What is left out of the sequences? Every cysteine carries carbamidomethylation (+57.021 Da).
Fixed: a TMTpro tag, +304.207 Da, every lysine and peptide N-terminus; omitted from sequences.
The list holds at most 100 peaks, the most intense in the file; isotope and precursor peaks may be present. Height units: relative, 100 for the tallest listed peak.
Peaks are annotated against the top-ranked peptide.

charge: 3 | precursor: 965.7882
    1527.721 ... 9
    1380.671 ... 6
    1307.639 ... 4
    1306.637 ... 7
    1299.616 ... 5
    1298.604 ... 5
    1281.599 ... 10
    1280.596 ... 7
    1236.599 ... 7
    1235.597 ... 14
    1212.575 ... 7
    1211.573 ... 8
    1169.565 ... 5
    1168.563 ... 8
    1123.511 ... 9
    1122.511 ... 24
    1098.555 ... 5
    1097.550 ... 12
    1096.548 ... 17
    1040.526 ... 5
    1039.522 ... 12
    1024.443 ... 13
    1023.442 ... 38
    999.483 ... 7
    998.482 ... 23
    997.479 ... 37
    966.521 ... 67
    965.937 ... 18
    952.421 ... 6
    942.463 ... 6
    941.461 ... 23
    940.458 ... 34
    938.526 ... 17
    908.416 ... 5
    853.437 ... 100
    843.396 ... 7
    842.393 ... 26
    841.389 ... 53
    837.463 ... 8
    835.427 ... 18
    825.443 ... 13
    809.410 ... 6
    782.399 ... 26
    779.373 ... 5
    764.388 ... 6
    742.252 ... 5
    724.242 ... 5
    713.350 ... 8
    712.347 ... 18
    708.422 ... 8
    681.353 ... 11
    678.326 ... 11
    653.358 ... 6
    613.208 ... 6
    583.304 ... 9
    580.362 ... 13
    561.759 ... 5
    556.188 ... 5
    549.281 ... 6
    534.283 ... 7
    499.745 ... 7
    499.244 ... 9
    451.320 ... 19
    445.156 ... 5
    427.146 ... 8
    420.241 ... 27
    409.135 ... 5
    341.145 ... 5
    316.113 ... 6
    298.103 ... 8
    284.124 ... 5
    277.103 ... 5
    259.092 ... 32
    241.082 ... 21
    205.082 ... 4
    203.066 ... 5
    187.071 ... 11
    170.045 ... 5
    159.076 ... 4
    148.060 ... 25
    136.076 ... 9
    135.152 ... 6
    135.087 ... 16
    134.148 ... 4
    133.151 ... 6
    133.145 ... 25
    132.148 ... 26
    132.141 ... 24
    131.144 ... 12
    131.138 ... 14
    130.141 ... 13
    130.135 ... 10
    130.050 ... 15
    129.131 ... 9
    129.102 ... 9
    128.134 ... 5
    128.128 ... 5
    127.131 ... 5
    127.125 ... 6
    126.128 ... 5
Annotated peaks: y1 = 451.320, y2 = 580.362, y3 = 708.422, y4 = 837.463, y6 = 1039.522, y7 = 1168.563, b1 = 420.241, b2 = 549.281, b3 = 678.326, b4 = 779.373, b5 = 908.416, b6 = 1023.442, b7 = 1122.511, b8 = 1235.597, b9 = 1306.637, immonium Y = 136.076, reporter ion = 126.128, reporter ion = 127.125, reporter ion = 127.131, reporter ion = 128.128, reporter ion = 128.134, reporter ion = 129.131, reporter ion = 130.135, reporter ion = 130.141, reporter ion = 131.138, reporter ion = 131.144, reporter ion = 132.141, reporter ion = 132.148, reporter ion = 133.145, reporter ion = 133.151, reporter ion = 134.148, reporter ion = 135.152, b6 13C = 1024.443, y6 13C = 1040.526, b7 13C = 1123.511, y7 13C = 1169.565, b8 13C = 1236.599, b9 13C = 1307.639
Leading candidate: DEETEDVLASNGYESDEQEK
Confidence: 99%
Mods: only the fixed ones; Error: -0.4 ppm; Backbone bonds with an ion: 15 of 19; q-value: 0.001; Protein match: Syndetin (Vps50, Q8CI71); Position in protein: 532-551; Neutral mass: 2894.343 Da; Residues the ladder does not order: S10-Y13, S15-D16

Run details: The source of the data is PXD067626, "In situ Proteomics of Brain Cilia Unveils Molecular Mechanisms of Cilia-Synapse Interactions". Taxonomy: Mus musculus. Sample details: extract: streptavidin-enriched biotinylated proteins; fraction: fraction 1. Digestion of the proteins employed trypsin. Precursors were fragmented using HCD.